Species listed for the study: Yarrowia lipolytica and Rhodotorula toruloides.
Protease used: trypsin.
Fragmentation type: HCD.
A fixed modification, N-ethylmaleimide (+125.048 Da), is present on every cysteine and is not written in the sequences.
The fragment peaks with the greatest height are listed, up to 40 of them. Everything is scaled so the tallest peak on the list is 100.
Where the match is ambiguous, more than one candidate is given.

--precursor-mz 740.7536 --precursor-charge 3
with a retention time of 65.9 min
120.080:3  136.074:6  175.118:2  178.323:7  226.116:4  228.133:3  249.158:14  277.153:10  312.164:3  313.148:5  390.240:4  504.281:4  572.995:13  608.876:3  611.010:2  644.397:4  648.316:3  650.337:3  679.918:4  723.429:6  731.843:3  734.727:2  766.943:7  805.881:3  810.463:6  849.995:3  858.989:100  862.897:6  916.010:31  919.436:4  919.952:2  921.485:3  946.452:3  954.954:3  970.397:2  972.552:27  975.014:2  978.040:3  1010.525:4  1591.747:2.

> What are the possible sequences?
YILNPSSSAAPITRPLPVPAR
Confidence: high

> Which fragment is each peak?
175.118 -> y1, 608.876 -> y11++, 644.397 -> y12++, 679.918 -> y13++, 723.429 -> y14++, 766.943 -> y15++, 810.463 -> y16++, 858.989 -> y17++, 916.010 -> y18++, 611.010 -> y18+++, 972.552 -> y19++, 277.153 -> b2, 390.240 -> b3, 504.281 -> b4, 849.995 -> y17-H2O++, 249.158 -> a2, 228.133 -> internal LN, 136.074 -> immonium Y